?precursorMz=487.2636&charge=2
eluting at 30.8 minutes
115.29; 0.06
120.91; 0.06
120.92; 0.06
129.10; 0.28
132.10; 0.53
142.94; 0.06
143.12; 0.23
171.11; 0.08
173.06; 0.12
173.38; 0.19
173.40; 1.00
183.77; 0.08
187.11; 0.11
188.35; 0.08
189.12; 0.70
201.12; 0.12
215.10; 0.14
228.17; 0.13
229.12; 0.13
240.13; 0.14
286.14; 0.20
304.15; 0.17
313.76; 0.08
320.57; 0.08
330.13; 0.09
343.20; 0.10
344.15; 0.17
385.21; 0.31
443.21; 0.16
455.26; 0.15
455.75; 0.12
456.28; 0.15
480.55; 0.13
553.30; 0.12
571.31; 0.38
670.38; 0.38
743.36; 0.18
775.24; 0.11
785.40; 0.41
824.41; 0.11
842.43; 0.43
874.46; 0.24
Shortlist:
1. VKDLDVDGL, probability 99%
Molecular formula: C42H72N10O16
Theoretical neutral mass: 972.5128 Da
Error: -0.1 ppm
Bonds covered: 8 of 8
Species: Ferrimicrobium acidiphilum
Cleavage: one end was not made by the enzyme
Order not fixed by the main ion series: none
Assigned peaks: 132.10 = y1 | 189.12 = y2 | 304.15 = y3 | 874.46 = y8 | 228.17 = b2 | 343.20 = b3 | 456.28 = b4 | 571.31 = b5 | 670.38 = b6 | 785.40 = b7 | 842.43 = b8 | 171.11 = y2-18 | 286.14 = y3-18 | 385.21 = y4-18 | 553.30 = b5-18 | 824.41 = b8-18 | 173.06 = internal DG | 187.11 = internal DV-28 | 201.12 = internal DL-28 | 215.10 = internal DV | 229.12 = internal DL | 344.15 = internal DLD | 443.21 = internal DLDV

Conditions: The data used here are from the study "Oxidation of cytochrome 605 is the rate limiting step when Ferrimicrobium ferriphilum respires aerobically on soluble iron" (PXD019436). The sample is from Ferrimicrobium acidiphilum DSM 19497. Sample conditions: run type: fraction series; strain: DSM 19497; material: cells; fraction: basic reverse phase fraction 04. The enzyme used for digestion was trypsin. Instrument used: Orbitrap Fusion. Fragmentation used: HCD.